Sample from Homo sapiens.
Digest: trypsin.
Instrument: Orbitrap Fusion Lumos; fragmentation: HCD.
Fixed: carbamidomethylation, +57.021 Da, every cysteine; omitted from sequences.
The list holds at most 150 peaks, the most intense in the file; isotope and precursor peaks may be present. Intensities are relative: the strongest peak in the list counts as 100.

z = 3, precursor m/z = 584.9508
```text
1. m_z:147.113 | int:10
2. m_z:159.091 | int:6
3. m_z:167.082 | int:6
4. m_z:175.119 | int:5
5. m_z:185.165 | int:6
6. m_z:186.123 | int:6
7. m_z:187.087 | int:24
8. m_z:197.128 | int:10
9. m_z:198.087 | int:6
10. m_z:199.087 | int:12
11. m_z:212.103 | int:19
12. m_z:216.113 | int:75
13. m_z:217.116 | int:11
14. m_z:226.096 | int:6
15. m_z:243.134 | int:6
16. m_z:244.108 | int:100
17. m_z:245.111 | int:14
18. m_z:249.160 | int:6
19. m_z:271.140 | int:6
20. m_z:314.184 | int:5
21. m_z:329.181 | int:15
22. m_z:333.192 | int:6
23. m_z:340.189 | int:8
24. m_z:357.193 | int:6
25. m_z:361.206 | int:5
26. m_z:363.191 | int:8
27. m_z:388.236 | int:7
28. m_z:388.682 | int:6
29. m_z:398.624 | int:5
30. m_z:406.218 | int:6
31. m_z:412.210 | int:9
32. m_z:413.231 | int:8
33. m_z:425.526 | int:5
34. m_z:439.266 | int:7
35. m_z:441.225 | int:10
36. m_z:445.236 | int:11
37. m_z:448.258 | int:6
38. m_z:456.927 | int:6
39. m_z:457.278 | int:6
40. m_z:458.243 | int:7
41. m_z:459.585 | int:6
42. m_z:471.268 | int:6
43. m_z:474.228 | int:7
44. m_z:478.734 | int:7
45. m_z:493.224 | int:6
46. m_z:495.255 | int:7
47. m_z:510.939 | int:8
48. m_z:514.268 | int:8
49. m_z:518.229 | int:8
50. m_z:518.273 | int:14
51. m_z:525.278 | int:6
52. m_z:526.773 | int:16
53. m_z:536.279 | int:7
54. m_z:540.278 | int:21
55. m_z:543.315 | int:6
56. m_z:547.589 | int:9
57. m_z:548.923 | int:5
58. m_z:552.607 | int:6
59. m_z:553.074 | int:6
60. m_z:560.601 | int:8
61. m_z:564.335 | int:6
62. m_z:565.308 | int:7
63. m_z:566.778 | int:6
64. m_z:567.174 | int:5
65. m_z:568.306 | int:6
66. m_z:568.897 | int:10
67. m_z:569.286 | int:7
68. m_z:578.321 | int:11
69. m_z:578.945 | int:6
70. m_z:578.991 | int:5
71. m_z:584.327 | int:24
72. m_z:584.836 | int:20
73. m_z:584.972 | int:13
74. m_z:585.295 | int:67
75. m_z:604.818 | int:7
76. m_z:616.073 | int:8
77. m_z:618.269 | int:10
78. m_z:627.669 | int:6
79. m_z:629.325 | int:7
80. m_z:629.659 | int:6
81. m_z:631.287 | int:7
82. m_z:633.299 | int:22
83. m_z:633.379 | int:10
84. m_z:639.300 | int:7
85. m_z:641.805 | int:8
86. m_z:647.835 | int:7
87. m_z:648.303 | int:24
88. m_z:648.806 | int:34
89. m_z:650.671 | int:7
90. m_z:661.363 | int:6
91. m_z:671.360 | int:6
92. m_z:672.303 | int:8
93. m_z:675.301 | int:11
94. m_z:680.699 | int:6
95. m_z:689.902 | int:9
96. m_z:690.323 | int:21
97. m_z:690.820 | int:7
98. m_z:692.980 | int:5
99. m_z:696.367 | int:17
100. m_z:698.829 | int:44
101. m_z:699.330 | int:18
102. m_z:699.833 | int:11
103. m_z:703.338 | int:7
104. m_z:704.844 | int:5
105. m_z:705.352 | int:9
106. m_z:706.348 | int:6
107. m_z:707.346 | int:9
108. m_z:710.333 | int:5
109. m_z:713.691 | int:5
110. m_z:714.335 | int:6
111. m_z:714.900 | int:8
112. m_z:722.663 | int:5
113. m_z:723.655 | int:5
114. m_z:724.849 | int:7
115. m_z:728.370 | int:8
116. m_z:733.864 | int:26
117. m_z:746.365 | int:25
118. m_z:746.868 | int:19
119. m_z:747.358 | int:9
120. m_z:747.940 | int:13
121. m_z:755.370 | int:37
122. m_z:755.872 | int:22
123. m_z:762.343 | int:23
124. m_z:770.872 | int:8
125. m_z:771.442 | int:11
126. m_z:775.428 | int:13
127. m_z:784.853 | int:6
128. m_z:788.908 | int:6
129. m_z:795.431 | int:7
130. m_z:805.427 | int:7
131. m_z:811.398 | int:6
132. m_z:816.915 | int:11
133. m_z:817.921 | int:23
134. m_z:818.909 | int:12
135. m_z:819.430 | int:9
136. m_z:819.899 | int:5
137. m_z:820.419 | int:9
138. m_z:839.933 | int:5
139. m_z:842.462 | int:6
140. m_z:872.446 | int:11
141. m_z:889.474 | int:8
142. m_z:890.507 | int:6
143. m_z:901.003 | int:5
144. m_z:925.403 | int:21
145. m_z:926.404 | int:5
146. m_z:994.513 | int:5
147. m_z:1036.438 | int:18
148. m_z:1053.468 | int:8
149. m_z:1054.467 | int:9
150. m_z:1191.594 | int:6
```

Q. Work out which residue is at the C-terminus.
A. K, lysine.

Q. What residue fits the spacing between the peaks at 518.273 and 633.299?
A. Measured gap 115.026 versus residue mass 115.027: a match to aspartate (D).

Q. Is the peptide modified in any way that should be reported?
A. Yes. On the peptide: a diglycine remnant of ubiquitin on K5.

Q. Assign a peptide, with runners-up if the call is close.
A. GWLTK[+114.0429]QYEDGQWK
P(correct): 99%

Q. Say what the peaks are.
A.
244.11	b2
216.11	a2
698.83	y10^2
755.37	y11^2
648.81	y9^2+i
746.37	y11-H2O^2
648.30	y9^2
762.34	y6
633.30	y5
755.87	y11^2+i
925.40	y7
746.87	y11-H2O^2+i
699.33	y10^2+i
1036.44	y8-NH3
245.11	b2+i
518.27	y4
699.83	y10^2+2i
217.12	a2+i
147.11	y1
1054.47	y8+i
1053.47	y8
518.23	y8-H2O^2
439.27	internal-LTK[+114.0429]-H2O
639.30	y9-H2O^2
458.24	b4
457.28	internal-LTK[+114.0429]
226.10	b2-H2O
159.09	imm W
578.95	parent-H2O^3
333.19	y2
357.19	b3
926.40	y7+i

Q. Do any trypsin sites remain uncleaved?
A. No, none.

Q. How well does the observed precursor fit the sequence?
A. Using the theoretical m/z of 584.9495, one obtains an error of +2.2 ppm.

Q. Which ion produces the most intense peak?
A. The ion observed at m/z 244.108 is b2. It represents the first 2 residues (GW), charge 1+.

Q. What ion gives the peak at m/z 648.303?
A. The signal at m/z 648.303 corresponds to y9^2, namely the last 9 residues (KQYEDGQWK), charge 2+.